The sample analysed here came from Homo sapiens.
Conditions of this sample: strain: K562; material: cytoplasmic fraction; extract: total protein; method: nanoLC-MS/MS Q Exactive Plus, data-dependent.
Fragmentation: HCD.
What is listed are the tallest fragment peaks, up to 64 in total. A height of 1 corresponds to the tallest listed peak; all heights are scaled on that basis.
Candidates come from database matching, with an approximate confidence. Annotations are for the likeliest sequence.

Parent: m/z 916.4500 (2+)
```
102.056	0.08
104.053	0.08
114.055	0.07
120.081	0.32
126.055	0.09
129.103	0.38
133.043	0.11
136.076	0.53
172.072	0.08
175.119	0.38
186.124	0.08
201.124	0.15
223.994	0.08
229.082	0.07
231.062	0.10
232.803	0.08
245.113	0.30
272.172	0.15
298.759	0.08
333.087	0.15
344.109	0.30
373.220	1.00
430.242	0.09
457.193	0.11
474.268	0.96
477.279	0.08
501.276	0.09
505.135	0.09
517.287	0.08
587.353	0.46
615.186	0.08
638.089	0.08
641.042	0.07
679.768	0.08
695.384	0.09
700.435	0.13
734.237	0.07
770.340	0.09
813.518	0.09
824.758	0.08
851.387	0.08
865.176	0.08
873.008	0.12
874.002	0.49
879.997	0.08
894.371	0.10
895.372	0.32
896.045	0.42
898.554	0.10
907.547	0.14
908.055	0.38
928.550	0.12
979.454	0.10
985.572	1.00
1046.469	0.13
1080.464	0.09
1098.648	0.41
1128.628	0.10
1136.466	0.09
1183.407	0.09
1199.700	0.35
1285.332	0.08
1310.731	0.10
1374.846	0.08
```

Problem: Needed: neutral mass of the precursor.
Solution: 1830.885 Da; that is (m/z − 1.00728) times 2.

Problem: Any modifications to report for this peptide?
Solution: Yes - carbamidomethylation on C3.

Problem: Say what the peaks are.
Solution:
133.043: imm C(cam)
175.119: y1
333.087: b3
373.220: y3
474.268: y4
505.135: b5
587.353: y5
615.186: b6-H2O
700.435: y6
734.237: b7
813.518: y7
928.550: y8
985.572: y9
1098.648: y10
1199.700: y11
1310.731: y12-NH3

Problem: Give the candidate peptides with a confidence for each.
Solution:
- DGC(cam)GDQTLGDLLLTPTR (0.99)

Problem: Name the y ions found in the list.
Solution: y1, y3, y4, y5, y6, y7, y8, y9, y10 and y11.

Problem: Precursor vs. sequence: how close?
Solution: Using the theoretical m/z of 916.4464, one obtains an error of +4.0 ppm.

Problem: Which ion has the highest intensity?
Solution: Peak m/z 985.572 -> y9: the last 9 residues (GDLLLTPTR), charge 1+.

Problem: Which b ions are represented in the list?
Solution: b3, b5 and b7.